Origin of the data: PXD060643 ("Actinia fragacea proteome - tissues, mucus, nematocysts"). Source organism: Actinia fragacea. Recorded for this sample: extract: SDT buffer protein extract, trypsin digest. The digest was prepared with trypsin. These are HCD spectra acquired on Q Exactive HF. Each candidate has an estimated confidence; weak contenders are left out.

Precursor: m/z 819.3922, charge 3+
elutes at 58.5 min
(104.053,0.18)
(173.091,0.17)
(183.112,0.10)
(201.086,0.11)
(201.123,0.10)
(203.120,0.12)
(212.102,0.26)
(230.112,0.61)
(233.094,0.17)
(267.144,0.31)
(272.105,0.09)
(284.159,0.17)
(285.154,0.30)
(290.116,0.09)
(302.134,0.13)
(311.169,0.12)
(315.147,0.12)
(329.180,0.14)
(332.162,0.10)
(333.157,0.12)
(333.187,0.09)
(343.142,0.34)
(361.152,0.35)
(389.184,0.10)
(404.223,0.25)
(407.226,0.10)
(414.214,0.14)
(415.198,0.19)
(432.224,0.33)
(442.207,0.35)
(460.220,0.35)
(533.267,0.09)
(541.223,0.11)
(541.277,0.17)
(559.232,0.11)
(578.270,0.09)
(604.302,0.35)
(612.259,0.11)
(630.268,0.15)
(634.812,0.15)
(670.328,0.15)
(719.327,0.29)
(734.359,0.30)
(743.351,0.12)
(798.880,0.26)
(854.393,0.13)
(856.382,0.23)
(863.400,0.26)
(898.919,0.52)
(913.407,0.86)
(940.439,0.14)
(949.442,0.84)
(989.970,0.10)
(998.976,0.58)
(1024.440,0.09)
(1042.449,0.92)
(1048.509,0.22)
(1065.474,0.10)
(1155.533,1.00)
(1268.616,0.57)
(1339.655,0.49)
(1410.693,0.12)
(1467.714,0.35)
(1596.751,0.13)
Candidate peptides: {"AGTMVVTAEEGAALLEGHDAEAGTR": "99%"}
Chemical formula: C101H166N30O39S
Intensity explained: 85%
Cleavages seen: 20 of 24
Protein: HIV Tat-specific factor 1-like (LOC116301984, A0A6P8IJX9)
Measured neutral mass: 2455.155 Da
Peak labels: {"1155.533": "y11", "1042.449": "y10", "913.407": "y9", "949.442": "y19^2", "230.112": "b3", "998.976": "y20^2", "1268.616": "y12", "898.919": "y18^2", "1339.655": "y13", "361.152": "b4", "460.220": "b5", "604.302": "y6", "442.207": "b5-H2O", "1467.714": "y15", "343.142": "b4-H2O", "432.224": "a5", "734.359": "y15^2", "719.327": "y7", "798.880": "y16^2", "863.400": "y17^2", "212.102": "b3-H2O", "404.223": "y4", "856.382": "y8", "1048.509": "y21^2", "104.053": "M immonium", "541.277": "b6-H2O", "173.091": "int(TA)", "233.094": "int(TM)", "634.812": "y12^2", "670.328": "y13^2", "940.439": "y19-H2O^2", "1596.751": "y16", "302.134": "int(TAE)", "854.393": "y17-H2O^2", "1410.693": "y14", "333.157": "a4", "201.086": "int(AE)", "989.970": "y20-H2O^2", "389.184": "int(GTMV)", "183.112": "int(VT-H2O)", "332.162": "int(TMV)", "201.123": "int(VT)", "272.105": "int(GTM-H2O)", "333.187": "y3", "578.270": "y11^2", "290.116": "int(GTM)", "1024.440": "y10-H2O", "533.267": "y5"}